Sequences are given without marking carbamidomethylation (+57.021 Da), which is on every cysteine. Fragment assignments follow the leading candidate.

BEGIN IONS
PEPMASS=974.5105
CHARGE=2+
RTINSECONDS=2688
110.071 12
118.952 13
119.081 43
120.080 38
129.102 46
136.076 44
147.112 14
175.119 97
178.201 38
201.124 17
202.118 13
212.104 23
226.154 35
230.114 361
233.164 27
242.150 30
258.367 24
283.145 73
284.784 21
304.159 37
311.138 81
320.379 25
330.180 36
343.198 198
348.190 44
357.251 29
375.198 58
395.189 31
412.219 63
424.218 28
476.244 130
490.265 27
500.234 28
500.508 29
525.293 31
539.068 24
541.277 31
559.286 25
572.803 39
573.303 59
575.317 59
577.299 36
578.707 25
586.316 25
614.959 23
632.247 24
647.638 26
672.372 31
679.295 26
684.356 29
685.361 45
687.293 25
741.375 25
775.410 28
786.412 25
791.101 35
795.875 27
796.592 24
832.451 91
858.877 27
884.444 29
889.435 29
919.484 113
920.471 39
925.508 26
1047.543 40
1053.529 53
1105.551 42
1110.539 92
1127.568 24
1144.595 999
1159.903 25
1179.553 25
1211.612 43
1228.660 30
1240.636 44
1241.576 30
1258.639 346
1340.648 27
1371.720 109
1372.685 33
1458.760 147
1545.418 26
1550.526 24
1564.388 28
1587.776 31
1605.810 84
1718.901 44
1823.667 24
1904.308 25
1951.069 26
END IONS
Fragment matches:
ion	m/z
imm F	120.080
y1	175.119
SL internal	201.124
a2	202.118
b2-H2O	212.104
b2	230.114
QL internal	242.150
y2	304.159
LFS-H2O internal	330.180
b3	343.198
LFS internal	348.190
y3	375.198
SLNP internal	412.219
y4	476.244
b4	490.265
b5-H2O	559.286
y11++	572.803
y5	575.317
b5	577.299
b6-H2O	672.372
b7-H2O	786.412
y8	832.451
b8-NH3	884.444
y9	919.484
y10	1047.543
y11-NH3	1127.568
y11	1144.595
y12-H2O	1240.636
y12	1258.639
y13	1371.720
y14	1458.760
y15	1605.810
y16	1718.901
Assignment: TQLFSLNPQSGSLVTAER
Match confidence: 0.99
Modifications: none; Calculated mass: 1947.0062 Da

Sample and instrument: Sample details: run type: standard. Fragmentation: HCD. Material: synthetic peptides.